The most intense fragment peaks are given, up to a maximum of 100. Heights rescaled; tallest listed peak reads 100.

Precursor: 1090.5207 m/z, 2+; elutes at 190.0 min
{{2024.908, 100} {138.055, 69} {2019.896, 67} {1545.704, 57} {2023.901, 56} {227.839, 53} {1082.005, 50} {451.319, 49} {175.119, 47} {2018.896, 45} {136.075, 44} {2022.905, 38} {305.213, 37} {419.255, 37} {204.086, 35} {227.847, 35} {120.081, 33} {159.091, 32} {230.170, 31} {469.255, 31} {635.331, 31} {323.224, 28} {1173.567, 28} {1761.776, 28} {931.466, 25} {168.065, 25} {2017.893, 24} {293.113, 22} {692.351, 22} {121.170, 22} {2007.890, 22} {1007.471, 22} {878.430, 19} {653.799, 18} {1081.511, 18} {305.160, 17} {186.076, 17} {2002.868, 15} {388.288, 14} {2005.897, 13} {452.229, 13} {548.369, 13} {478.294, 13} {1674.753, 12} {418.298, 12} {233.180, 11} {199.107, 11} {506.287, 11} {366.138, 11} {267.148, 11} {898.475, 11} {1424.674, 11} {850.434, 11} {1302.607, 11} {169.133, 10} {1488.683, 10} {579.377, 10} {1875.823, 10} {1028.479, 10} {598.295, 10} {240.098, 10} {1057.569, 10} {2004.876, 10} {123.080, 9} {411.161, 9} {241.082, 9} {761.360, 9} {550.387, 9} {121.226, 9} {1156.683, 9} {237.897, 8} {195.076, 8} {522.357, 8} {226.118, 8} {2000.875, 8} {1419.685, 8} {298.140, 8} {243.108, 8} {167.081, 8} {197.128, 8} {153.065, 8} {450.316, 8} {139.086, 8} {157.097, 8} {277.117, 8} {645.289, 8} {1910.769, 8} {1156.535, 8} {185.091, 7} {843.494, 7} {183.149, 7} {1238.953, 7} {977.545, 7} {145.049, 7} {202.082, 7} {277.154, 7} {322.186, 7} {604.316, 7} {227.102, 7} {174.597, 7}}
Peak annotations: 175.119 = y1, 322.186 = y2, 469.255 = y3, 598.295 = y4, 761.360 = y5, 931.466 = y7, 1173.567 = y9, 1302.607 = y10, 1488.683 = y11, 1545.704 = y12, 1674.753 = y13, 1761.776 = y14, 419.255 = b1, 506.287 = b2, 635.331 = b3, 692.351 = b4, 878.430 = b5, 1007.471 = b6, 1419.685 = b10, 305.160 = y2-NH3, 452.229 = y3-NH3, 1028.479 = y8-NH3, 1156.535 = y9-NH3, 478.294 = a2, 850.434 = a5, 1081.511 = precursor-H2O++, 1082.005 = precursor-NH3++, 120.081 = immonium F, 136.075 = immonium Y, 159.091 = immonium W, 305.213 = cleaved tag
Peptide matches: {"[TMTpro]-NSEGWEQNGLYEFFR": "99%"}
Molecular formula: C93[13C]7H139N23[15N]2O30; Bonds covered: 12 of 14; Observed mass: 2179.027 Da

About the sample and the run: The biological material was derived from Homo sapiens. Sample conditions: method: TMTpro 18-plex, Orbitrap HCD MS2. Digest: trypsin. Fragmentation method: HCD.